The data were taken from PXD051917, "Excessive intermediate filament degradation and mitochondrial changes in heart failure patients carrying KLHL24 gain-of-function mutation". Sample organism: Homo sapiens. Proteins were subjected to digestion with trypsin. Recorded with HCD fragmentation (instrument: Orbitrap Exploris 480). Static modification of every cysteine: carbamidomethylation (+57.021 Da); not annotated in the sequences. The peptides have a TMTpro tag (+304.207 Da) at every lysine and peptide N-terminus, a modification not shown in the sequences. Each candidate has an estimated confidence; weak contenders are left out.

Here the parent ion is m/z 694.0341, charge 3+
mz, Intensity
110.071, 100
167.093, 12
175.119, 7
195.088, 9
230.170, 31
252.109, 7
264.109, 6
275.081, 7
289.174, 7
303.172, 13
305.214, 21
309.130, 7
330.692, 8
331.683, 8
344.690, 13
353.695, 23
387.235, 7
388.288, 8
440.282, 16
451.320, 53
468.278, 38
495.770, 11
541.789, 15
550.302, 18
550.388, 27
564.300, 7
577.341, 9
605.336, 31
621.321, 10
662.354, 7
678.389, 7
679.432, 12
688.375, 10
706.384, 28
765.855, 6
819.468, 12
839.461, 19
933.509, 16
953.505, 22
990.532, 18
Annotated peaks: 451.320 -> y1 +K; 550.388 -> y2 +V; 679.432 -> y3 +E; 839.461 -> y4 +C; 953.505 -> y5 +N; 468.278 -> b1 +Y; 605.336 -> b2 +H; 303.172 -> b2²⁺; 706.384 -> b3 +T; 353.695 -> b3²⁺; 819.468 -> b4 +I; 933.509 -> b5 +N; 990.532 -> b6 +G; 495.770 -> b6²⁺; 564.300 -> b7²⁺ +H; 621.321 -> b8²⁺ +N; 765.855 -> b10²⁺ +CE; 688.375 -> b3-H2O; 344.690 -> b3-H2O²⁺; 440.282 -> a1; 577.341 -> a2; 678.389 -> a3; 167.093 -> internal GH-CO; 195.088 -> internal GH; 252.109 -> internal HN; 275.081 -> internal NC; 309.130 -> internal NGH; 110.071 -> immonium H; 305.214 -> whole tag
Proposed sequence: YHTINGHNCEVK
Match confidence: 0.99
Intensity explained: 82%
Cleavages seen: 11 of 11
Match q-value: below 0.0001
Species: Homo sapiens
Observed mass: 2079.080 Da
Order taken from the database: none